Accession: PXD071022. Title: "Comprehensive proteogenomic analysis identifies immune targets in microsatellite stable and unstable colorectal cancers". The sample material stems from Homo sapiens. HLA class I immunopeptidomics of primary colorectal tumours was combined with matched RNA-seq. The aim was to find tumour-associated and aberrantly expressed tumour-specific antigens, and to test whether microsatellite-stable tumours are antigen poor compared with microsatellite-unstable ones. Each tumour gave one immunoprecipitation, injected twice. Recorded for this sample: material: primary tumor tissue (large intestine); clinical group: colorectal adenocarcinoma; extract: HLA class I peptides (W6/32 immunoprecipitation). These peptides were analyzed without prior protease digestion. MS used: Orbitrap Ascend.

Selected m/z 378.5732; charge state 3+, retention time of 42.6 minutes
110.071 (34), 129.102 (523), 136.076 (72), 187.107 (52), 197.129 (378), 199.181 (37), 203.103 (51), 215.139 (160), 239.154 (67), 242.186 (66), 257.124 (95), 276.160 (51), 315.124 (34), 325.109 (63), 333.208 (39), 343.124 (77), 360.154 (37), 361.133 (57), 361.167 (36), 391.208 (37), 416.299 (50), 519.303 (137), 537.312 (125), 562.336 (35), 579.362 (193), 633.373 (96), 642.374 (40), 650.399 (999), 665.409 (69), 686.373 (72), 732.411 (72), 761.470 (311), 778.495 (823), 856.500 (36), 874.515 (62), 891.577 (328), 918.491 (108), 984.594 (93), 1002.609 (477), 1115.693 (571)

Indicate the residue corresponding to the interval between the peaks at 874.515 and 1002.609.
Subtraction gives 128.094, which matches the residue mass of lysine (K) (128.095).

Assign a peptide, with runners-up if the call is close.
1) EIIKAYRKL, probability 0.99

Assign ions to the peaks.
* 416.299 = y(3)
* 579.362 = y(4)
* 650.399 = y(5)
* 778.495 = y(6)
* 891.577 = y(7)
* 874.515 = b(7)
* 1002.609 = b(8)
* 242.186 = y(2)-H2O
* 562.336 = y(4)-NH3
* 633.373 = y(5)-NH3
* 761.470 = y(6)-NH3
* 856.500 = b(7)-H2O
* 984.594 = b(8)-H2O
* 215.139 = a(2)
* 391.208 = internal AYR
* 519.303 = internal KAYR
* 136.076 = imm. Y

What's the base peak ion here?
m/z 650.399 is assigned as y(5), that is, the last 5 residues (AYRKL), charge 1+.

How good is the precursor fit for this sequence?
The computed m/z is 378.5729; the error is therefore +0.8 ppm.

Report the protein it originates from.
DnaJ homolog subfamily C member 3 (DNAJC3, Q13217), residues 409 to 417.

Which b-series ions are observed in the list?
b7 and b8.